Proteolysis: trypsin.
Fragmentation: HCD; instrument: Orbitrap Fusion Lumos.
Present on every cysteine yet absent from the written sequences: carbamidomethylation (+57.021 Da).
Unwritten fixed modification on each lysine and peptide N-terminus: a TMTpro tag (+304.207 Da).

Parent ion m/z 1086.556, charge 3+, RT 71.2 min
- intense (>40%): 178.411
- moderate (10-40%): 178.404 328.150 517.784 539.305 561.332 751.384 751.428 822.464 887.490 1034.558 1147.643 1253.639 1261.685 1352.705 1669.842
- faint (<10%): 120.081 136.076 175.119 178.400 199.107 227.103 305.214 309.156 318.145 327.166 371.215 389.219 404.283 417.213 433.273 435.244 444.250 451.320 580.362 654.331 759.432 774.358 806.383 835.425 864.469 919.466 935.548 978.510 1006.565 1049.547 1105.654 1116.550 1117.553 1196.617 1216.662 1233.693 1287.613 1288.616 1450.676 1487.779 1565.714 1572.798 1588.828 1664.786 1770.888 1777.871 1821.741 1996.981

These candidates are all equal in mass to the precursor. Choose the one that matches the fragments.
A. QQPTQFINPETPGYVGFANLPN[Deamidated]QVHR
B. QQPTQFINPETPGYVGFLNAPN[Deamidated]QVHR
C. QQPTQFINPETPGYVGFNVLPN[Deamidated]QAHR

A, peptide QQPTQFINPETPGYVGFANLPN[Deamidated]QVHR.

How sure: 98%
Fragment assignments:
120.081  imm. F
136.076  imm. Y
175.119  y1
199.107  internal PT
227.103  internal PE
305.214  intact tag
309.156  internal QPT-18
318.145  internal PGY
327.166  internal QPT
328.150  internal PET
389.219  internal QFI
417.213  internal PGYV
433.273  b1
539.305  y4
561.332  b2
654.331  y5
751.384  y6
759.432  b4
835.425  y15^2
864.469  y7
887.490  b5
978.510  y8
1006.565  a6
1034.558  b6
1049.547  y9
1147.643  b7
1196.617  y10
1233.693  a8
1253.639  y11
1261.685  b8
1352.705  y12
1487.779  b10
1572.798  y14
1588.828  b11
1669.842  y15
1770.888  y16
1996.981  y18